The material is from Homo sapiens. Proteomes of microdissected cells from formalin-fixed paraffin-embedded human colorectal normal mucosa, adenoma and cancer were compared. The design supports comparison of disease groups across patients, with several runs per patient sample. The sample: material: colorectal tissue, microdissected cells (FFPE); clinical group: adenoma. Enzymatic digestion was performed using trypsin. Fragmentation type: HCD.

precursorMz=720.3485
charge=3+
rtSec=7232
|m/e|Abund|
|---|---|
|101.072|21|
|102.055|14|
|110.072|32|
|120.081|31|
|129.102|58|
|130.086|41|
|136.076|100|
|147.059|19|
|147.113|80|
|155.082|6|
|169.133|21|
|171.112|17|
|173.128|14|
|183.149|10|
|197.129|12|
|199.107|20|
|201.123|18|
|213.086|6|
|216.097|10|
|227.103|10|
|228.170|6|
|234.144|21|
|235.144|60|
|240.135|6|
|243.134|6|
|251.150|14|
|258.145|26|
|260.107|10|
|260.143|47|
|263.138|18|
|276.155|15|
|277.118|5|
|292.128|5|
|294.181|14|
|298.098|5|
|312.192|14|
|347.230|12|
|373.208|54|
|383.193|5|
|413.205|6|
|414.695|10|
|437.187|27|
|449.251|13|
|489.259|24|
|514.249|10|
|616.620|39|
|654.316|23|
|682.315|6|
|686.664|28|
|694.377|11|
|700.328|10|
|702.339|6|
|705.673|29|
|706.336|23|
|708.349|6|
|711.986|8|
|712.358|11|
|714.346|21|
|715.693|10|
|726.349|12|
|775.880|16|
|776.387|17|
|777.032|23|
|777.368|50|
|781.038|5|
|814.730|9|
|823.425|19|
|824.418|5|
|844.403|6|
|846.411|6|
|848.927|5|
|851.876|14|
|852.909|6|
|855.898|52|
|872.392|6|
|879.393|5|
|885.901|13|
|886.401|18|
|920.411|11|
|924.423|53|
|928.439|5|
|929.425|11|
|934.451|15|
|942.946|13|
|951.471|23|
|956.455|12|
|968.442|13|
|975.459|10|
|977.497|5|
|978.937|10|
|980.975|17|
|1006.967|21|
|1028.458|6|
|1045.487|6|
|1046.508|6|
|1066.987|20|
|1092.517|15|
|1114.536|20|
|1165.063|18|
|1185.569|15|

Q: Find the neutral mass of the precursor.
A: The value is 2158.024 Da, the product of (m/z − 1.00728) and 3.

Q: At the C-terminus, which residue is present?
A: K (lysine).

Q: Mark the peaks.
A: 147.113 = y1; 129.102 = y1-H2O; 924.423 = y15(2+); 855.898 = y14(2+); 130.086 = y1-NH3; 616.620 = y15(3+); 110.072 = imm H; 686.664 = y17(3+); 258.145 = y2-H2O; 489.259 = y8(2+); 654.316 = y16(3+); 714.346 = precursor-H2O(3+); 1006.967 = b17(2+); 199.107 = b2; 886.401 = b15(2+)+i; 980.975 = y16(2+); 776.387 = y13(2+)+i; 171.112 = a2; 775.880 = y13(2+); 276.155 = y2; 294.181 = b3-H2O; 102.055 = imm E; 312.192 = b3; 968.442 = b8; 449.251 = b4; 885.901 = b15(2+); 726.349 = y12(2+); 708.349 = b6; 977.497 = y8

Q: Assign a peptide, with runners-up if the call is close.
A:
* TPLHC(+57.02)VMEVDTERAMLEK (prob. 99%)